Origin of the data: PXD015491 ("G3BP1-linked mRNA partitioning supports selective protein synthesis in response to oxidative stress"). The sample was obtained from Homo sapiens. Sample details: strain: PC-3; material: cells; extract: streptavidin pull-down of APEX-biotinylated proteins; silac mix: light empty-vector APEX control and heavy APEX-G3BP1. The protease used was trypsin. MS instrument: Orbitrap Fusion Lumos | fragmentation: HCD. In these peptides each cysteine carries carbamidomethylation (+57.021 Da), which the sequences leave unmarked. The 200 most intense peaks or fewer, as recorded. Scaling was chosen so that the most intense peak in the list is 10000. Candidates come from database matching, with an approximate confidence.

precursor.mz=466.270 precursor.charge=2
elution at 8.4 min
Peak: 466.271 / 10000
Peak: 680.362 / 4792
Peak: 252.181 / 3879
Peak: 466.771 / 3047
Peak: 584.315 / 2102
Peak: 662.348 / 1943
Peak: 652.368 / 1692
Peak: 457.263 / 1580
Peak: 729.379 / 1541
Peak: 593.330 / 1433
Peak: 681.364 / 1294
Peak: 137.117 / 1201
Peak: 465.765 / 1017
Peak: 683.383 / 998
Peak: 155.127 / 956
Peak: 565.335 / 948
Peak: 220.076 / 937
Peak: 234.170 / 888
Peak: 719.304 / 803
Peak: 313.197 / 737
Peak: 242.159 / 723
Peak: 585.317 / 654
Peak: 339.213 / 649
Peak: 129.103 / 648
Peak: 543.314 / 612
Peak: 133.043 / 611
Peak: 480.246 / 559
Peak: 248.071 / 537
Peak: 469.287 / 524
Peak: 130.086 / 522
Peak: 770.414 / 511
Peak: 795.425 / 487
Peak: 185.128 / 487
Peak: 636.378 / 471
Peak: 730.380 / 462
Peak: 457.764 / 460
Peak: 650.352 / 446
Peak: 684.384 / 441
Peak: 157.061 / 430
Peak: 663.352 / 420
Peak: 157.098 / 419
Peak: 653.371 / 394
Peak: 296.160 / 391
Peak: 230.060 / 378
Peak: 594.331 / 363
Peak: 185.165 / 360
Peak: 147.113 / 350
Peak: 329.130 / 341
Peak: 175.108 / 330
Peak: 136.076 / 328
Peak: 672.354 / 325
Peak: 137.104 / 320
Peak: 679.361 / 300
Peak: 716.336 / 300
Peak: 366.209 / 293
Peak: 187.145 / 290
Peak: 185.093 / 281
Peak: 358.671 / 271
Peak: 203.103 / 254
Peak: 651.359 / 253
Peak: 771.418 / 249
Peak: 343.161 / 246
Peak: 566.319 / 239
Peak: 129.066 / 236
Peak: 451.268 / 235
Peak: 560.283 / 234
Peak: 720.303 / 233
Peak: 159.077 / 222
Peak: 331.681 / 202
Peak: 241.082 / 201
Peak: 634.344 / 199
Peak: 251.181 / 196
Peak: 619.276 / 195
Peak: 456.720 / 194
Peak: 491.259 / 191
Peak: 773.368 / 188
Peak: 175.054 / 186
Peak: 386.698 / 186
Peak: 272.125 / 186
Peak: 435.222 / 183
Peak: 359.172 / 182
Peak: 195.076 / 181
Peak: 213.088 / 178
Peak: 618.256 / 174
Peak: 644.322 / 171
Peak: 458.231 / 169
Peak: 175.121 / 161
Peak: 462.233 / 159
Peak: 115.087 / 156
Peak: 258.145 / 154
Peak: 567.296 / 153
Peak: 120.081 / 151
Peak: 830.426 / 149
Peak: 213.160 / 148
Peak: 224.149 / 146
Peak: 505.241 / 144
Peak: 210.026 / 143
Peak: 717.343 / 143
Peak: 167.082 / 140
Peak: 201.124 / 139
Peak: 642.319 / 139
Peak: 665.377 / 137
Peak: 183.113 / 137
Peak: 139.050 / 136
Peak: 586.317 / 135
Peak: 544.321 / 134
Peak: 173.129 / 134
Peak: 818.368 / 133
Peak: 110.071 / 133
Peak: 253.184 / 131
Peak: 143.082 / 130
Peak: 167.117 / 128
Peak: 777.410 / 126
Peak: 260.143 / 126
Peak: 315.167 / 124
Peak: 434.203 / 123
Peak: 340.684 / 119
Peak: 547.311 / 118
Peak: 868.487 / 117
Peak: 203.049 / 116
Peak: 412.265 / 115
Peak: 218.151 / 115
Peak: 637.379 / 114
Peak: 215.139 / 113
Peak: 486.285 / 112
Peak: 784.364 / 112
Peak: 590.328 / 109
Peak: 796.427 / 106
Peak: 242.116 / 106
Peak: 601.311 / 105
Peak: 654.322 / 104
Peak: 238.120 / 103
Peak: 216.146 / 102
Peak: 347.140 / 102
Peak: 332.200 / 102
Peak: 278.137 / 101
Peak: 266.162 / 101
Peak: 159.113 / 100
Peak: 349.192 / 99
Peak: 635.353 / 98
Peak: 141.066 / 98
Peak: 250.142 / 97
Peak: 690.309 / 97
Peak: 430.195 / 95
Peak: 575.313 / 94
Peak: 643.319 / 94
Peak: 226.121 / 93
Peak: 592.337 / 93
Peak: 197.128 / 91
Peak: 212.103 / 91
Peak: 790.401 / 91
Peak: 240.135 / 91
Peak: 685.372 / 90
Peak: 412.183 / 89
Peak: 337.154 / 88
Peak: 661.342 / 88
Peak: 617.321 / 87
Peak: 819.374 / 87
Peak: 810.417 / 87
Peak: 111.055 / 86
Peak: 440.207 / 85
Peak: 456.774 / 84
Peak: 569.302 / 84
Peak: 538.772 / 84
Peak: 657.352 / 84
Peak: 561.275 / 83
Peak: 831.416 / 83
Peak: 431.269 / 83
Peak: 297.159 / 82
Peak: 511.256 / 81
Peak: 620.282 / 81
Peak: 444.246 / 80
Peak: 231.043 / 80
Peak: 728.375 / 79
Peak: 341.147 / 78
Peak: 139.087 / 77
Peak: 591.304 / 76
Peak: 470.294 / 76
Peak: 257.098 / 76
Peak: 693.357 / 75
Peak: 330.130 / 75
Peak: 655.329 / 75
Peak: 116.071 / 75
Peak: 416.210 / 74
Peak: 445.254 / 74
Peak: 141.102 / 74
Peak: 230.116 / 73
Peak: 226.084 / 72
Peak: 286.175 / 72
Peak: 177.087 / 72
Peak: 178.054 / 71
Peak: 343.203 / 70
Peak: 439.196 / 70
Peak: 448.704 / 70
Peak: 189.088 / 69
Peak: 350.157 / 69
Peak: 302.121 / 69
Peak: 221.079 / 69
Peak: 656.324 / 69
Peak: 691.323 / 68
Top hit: R[+10.0083]EPSLSPK[+8.0142] (firm, 98%)
Mods: a heavy SILAC label on R1 and a heavy SILAC label on K8 | Calculated mass: 930.5253 Da | Explained intensity: 50% | Residues the ladder does not order: R1-E2, P3-S4
Peak annotations:
m/z 155.127: y1
m/z 252.181: y2
m/z 339.213: y3
m/z 636.378: y6
m/z 296.160: b2
m/z 480.246: b4
m/z 593.330: b5
m/z 680.362: b6
m/z 340.684: b6^2+
m/z 777.410: b7
m/z 137.117: y1-H2O
m/z 234.170: y2-H2O
m/z 462.233: b4-H2O
m/z 575.313: b5-H2O
m/z 662.348: b6-H2O
m/z 331.681: b6-H2O^2+
m/z 565.335: a5
m/z 652.368: a6
m/z 457.263: precursor-H2O^2+
m/z 466.271: precursor^2+
m/z 253.184: y2 isotope
m/z 457.764: precursor-H2O^2+ isotope
m/z 466.771: precursor^2+ isotope
m/z 594.331: b5 isotope
m/z 637.379: y6 isotope
m/z 653.371: a6 isotope
m/z 663.352: b6-H2O isotope
m/z 681.364: b6 isotope